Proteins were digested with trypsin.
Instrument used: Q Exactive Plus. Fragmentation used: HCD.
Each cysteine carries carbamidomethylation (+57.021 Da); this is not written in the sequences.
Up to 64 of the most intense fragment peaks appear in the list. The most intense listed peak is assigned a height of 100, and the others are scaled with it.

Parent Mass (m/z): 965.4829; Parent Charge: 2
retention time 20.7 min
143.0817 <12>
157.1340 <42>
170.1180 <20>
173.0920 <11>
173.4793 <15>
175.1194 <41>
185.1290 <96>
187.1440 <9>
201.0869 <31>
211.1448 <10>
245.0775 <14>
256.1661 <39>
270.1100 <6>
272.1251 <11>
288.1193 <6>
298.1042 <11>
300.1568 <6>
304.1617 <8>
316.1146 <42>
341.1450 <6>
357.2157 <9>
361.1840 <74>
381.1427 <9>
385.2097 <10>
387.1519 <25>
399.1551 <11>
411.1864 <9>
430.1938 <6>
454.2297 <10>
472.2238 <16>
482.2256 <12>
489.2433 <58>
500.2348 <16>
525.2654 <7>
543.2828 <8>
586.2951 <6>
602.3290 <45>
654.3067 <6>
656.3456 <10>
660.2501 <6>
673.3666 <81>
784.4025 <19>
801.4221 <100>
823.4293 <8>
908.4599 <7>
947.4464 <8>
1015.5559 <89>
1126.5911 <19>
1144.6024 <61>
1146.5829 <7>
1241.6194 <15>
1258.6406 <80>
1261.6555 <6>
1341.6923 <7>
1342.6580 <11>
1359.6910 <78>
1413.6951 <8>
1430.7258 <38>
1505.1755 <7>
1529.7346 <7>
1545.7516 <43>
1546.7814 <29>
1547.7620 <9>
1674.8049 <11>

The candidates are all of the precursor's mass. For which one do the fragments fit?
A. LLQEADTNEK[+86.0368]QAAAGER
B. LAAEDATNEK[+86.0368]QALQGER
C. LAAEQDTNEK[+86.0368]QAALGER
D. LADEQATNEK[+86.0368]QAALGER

Option: B; peptide: LAAEDATNEK[+86.0368]QALQGER.

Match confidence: 90%
Peak labels: 143.0817 (int. AA), 157.1340 (a2), 173.0920 (int. AT), 175.1194 (y1), 185.1290 (b2), 201.0869 (int. AE), 245.0775 (int. ED), 256.1661 (b3), 270.1100 (int. DAT-H2O), 272.1251 (int. AAE), 288.1193 (int. DAT), 298.1042 (int. AED-H2O), 304.1617 (y2), 316.1146 (int. AED), 357.2157 (a4), 361.1840 (y3), 385.2097 (b4), 387.1519 (int. AAED), 482.2256 (b5-H2O), 489.2433 (y4), 500.2348 (b5), 543.2828 (int. EK[+86.0368]QA), 602.3290 (y5), 654.3067 (b7-H2O), 673.3666 (y6), 784.4025 (y7-NH3), 801.4221 (y7), 1015.5559 (y8), 1126.5911 (y9-H2O), 1144.6024 (y9), 1241.6194 (y10-NH3), 1258.6406 (y10), 1342.6580 (y11-NH3), 1359.6910 (y11), 1413.6951 (y12-NH3), 1430.7258 (y12), 1545.7516 (y13), 1674.8049 (y14)